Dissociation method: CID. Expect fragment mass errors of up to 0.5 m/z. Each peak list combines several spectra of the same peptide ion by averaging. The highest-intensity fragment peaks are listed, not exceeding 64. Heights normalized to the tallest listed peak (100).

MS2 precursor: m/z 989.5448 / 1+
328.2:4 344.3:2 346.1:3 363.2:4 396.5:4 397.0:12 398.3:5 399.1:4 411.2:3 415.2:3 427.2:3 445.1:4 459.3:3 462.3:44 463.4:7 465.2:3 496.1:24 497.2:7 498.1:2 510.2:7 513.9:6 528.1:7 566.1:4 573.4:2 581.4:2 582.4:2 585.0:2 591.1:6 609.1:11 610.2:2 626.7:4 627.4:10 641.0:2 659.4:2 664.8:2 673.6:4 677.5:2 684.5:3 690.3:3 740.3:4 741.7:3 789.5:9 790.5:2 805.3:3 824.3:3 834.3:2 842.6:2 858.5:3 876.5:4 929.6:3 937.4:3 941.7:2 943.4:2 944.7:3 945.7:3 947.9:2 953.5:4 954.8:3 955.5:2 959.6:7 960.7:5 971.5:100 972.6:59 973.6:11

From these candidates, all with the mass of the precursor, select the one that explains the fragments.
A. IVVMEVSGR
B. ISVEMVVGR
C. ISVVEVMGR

C; ISVVEVMGR. The b and y ion matches total 1 for A, 4 for B and 9 for C.

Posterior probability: 0.99
Matched peaks:
y4 462.3
y4 M+1 463.4
b6 627.4
y7 789.5
y7 M+1 790.5
precursor-H2O 971.5